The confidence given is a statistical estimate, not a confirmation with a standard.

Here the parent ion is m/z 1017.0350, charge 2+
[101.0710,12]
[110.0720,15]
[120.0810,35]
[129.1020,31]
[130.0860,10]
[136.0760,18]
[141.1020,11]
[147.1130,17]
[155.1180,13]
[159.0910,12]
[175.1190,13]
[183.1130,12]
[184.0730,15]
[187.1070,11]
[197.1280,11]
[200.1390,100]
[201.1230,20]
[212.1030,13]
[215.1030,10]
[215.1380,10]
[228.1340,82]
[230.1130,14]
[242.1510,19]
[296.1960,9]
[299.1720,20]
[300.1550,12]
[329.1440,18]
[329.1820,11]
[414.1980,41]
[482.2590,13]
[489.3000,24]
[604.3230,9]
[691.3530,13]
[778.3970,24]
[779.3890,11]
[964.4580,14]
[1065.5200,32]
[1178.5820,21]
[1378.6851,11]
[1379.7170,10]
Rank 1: NIADLQSLITWSSDTQIK
Conf.: 99%
Formula: C89H145N23O31 | Calculated mass: 2032.0477 Da | Share of listed intensity explained: 73% | Protein's organism: Neurospora crassa | Measured neutral mass: 2032.055 Da | Residues the ladder does not order: N1-I2, L5-L8, T15-I17
Explained peaks:
y1	147.1130
y4	489.3000
y5	604.3230
y6	691.3530
y7	778.3970
y8	964.4580
y9	1065.5200
y10	1178.5820
b2	228.1340
b3	299.1720
b4	414.1980
y1-H2O	129.1020
y1-NH3	130.0860
a2	200.1390
SL-H2O internal	183.1130
IT-H2O internal	197.1280
SL internal	201.1230
TQ-H2O internal	212.1030
IT internal	215.1380
TQ internal	230.1130
LQ internal	242.1510
IAD internal	300.1550
LQS internal	329.1820
imm. Q	101.0710
imm. W	159.0910

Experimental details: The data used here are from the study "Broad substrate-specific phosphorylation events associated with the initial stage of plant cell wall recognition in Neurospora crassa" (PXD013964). Material from Neurospora crassa was analysed. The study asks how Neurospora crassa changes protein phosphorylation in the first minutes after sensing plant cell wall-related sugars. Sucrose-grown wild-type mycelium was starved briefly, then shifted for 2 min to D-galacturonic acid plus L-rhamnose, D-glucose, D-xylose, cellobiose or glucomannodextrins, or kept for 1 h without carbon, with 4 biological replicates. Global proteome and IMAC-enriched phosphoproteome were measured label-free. Protease: trypsin. The mass spectrometer used for acquisition was Q Exactive.